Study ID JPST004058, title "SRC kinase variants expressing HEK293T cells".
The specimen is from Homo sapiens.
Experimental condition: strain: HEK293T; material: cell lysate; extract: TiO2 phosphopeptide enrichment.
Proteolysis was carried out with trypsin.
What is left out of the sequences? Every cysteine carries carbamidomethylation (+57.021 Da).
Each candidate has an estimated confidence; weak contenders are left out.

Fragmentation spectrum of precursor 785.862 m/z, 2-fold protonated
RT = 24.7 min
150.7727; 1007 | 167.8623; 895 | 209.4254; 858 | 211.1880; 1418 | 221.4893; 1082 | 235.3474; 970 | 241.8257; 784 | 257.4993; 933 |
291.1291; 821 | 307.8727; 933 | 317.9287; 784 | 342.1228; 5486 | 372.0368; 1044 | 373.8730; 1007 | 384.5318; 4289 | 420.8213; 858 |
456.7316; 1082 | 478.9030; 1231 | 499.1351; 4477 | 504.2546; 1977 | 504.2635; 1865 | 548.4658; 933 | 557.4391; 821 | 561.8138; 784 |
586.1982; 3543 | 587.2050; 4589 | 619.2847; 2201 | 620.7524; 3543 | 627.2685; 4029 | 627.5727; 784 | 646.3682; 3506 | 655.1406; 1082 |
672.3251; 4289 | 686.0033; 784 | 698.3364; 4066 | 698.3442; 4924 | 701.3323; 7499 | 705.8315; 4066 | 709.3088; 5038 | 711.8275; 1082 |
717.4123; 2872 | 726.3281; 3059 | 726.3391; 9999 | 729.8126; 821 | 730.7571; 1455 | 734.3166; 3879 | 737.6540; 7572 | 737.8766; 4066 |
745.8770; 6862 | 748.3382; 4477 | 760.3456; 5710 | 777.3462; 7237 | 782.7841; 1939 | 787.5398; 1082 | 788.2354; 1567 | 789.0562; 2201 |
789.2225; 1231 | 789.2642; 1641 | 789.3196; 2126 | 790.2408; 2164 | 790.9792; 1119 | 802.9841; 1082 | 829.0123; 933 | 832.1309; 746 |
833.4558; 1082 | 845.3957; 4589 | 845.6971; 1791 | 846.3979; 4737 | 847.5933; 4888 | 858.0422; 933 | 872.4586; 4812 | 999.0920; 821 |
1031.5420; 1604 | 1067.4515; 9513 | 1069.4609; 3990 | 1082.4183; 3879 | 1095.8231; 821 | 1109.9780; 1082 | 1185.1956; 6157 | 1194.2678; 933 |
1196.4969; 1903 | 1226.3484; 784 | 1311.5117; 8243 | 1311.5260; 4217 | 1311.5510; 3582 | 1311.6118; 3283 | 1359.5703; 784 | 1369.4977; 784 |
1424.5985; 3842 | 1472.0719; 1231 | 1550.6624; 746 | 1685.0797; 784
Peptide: LRNY(ph)VPEDEDLK
Estimated confidence: 99%
Modified residues: phosphorylation on Y4; Formula: C65H104N17O26P; Calculated mass: 1569.7076 Da; Explained intensity: 26%; Cleavages seen: 8 of 11; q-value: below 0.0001; Source protein: Coiled-coil domain-containing protein 12 (CCDC12, Q8WUD4); Species: Homo sapiens; Neutral mass: 1569.709 Da; Residues the ladder does not order: L1-Y4
Peak identities:
1067.4515,b8+
777.3462,precursor-NH3++
709.3088,b5-NH3+
846.3979,y7+ M+1
845.3957,y7+
748.3382,y6+
1311.5260,b10+
698.3364,a5+
627.2685,b4+
1424.5985,b11+
586.1982,internal PEDED
726.3281,b5+
619.2847,y5+
1196.4969,b9+
504.2635,y4+